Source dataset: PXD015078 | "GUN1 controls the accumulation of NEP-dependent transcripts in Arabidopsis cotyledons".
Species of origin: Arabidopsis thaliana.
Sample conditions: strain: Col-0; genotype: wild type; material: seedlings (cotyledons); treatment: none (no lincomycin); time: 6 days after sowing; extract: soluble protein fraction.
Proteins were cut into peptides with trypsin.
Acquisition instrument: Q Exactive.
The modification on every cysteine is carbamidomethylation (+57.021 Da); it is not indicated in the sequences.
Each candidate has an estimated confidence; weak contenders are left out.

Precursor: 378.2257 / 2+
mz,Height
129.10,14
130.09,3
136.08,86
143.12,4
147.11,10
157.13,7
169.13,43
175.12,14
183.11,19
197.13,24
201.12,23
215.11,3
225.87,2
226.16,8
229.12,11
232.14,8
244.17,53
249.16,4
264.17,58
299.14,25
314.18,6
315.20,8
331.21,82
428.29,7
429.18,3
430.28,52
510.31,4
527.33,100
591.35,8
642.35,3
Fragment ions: {"int(PV-CO)": 169.13, "y_1+": 175.12, "int(PV)": 197.13, "a_2+": 201.12, "y_2-NH3+": 215.11, "b_2+": 229.12, "y_2+": 232.14, "y_5++": 264.17, "y_3-NH3+": 314.18, "y_3+": 331.21, "y_4+": 430.28, "y_5-NH3+": 510.31, "y_5+": 527.33}
Top candidate: LDPVVGR
Estimated confidence: almost certain, 99%
Modified residues: none
Monoisotopic mass: 754.4337 Da
Precursor error: +4.1 ppm
Intensity explained: 62%
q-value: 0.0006
Observed mass: 754.437 Da